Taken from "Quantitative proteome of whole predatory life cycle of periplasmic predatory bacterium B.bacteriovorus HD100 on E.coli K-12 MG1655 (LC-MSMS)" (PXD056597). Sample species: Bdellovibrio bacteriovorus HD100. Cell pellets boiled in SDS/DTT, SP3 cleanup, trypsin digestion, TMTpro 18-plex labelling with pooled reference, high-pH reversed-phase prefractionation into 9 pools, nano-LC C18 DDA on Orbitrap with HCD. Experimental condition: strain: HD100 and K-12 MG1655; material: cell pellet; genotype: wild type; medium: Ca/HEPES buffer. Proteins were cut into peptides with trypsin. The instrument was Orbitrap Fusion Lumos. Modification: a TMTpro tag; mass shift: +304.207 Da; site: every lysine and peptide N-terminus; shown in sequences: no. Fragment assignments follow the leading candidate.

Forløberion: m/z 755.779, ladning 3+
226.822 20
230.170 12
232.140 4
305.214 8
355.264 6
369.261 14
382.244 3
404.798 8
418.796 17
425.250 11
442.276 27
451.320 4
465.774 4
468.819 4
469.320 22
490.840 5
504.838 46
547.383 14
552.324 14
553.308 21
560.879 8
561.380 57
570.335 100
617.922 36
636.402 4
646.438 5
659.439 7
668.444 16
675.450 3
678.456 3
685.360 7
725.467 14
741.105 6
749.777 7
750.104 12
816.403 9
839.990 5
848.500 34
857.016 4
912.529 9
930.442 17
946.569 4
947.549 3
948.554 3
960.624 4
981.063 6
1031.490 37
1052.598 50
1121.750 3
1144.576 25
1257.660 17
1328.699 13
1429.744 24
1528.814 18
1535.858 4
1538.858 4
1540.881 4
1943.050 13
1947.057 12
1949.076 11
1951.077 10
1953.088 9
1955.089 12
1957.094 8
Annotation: y(2) +GR 232.140, y(4) +PL 442.276, y(5) +Q 570.335, y(6) +D 685.360, y(7) +M 816.403, y(8) +N 930.442, y(9) +T 1031.490, y(10) +L 1144.576, y(11) +L 1257.660, y(12) +A 1328.699, y(13) +T 1429.744, y(14) +V 1528.814, b(1)^2 +K 369.261, b(2)^2 +V 418.796, b(3)^2 +T 469.320, b(4)^2 +A 504.838, b(5) +L 1121.750, b(5)^2 561.380, b(6)^2 +L 617.922, b(7)^2 +T 668.444, b(8)^2 +N 725.467, b(10)^2 +MD 848.500, b(11)^2 +Q 912.529, y(4)-NH3 425.250, y(5)-NH3 553.308, b(7)-H2O^2 659.439, b(10)-NH3^2 839.990, precursor-H2O^3 749.777, precursor-NH3^3 750.104, intact tag 305.214
Interpretation: KVTALLTNMDQPLGR, probability 99%
Calculated mass: 2264.3172 Da
Bond coverage: 12 of 14